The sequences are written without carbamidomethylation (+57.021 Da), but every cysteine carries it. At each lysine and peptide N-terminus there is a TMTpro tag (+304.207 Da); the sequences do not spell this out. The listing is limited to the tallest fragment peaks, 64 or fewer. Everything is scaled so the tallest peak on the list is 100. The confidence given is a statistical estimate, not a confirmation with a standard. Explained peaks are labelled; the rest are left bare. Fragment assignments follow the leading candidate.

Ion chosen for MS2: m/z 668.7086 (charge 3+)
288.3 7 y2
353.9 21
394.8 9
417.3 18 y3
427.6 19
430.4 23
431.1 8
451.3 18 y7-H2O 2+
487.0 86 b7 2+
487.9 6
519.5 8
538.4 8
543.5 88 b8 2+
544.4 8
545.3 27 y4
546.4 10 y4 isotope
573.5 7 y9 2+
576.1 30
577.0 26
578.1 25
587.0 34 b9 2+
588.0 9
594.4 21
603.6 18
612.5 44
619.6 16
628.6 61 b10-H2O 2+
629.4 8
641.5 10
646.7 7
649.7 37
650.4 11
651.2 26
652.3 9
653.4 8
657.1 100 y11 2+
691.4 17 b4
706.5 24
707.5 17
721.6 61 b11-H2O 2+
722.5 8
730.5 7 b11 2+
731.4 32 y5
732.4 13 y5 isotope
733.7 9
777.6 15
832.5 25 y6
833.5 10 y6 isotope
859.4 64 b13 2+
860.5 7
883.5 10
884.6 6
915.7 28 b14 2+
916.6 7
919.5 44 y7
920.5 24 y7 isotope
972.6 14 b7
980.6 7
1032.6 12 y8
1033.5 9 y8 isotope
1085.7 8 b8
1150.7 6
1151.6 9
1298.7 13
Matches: {"SADLPAIISTWQELR": "99%"}
Modified residues: only the fixed ones; Monoisotopic mass: 2003.1012 Da; Share of listed intensity explained: 60%; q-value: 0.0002; Protein: Serine--tRNA ligase, mitochondrial (SARS2, Q9NP81); Protein's organism: Homo sapiens; Residues the ladder does not order: S1-L4, P5-A6

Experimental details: The sample was obtained from Homo sapiens. Sample details: material: retina (macular punch inferior to fovea); mixed in multiplex: post-mortem interval 12 h and 18 h, 7 donors; fraction: high pH fraction 29% acetonitrile. The digesting enzyme was trypsin. Instrument = Orbitrap Eclipse; fragmentation = CID. Fragment m/z values are accurate only to about 0.5.